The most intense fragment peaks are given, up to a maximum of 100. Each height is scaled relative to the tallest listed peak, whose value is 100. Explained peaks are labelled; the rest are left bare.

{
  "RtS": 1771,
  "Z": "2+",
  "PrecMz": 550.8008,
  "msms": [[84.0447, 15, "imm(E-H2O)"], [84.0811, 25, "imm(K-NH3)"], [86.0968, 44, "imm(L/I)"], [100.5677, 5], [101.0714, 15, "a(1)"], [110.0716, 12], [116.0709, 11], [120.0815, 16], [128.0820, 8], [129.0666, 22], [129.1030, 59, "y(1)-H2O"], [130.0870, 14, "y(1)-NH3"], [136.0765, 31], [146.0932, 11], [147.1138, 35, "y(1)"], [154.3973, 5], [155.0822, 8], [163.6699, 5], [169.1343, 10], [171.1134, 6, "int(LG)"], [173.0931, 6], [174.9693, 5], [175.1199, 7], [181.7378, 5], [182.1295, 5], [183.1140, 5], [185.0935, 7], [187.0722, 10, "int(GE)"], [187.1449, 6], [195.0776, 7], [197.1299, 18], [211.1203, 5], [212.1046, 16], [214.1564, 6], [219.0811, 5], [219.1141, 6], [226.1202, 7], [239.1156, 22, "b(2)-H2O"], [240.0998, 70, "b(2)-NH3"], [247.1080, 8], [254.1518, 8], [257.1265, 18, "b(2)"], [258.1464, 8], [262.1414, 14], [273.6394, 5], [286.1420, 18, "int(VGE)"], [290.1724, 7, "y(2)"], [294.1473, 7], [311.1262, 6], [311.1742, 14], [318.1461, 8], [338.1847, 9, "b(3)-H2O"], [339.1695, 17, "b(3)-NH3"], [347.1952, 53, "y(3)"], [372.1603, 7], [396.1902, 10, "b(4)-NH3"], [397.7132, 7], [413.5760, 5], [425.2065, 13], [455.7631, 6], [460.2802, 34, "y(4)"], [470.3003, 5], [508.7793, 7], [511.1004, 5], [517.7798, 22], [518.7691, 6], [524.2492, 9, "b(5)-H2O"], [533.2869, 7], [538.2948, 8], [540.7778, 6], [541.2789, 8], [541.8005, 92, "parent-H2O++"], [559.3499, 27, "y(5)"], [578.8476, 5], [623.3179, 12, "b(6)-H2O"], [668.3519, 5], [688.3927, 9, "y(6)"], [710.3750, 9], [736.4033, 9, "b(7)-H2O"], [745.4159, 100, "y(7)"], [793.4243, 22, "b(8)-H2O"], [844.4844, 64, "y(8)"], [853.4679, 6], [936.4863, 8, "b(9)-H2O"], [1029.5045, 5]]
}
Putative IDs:
1) QQVGEVLGE[Methyl]K | 0.90
PTMs: methylation on E9 | Precursor error: -0.3 ppm | Share of listed intensity explained: 63% | Backbone bonds with an ion: 8 of 9 | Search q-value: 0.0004 | Observed mass: 1099.587 Da | Order taken from the database: none

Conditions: The sample analysed here came from Prevotella intermedia ATCC 25611 = DSM 20706. Sample details: strain: ATCC 25611; medium: brain-heart infusion and tryptic soy broth with hemin, vitamin K and cysteine; time: 24 h growth. Protein digestion was performed with trypsin. Measured on Orbitrap Fusion Lumos.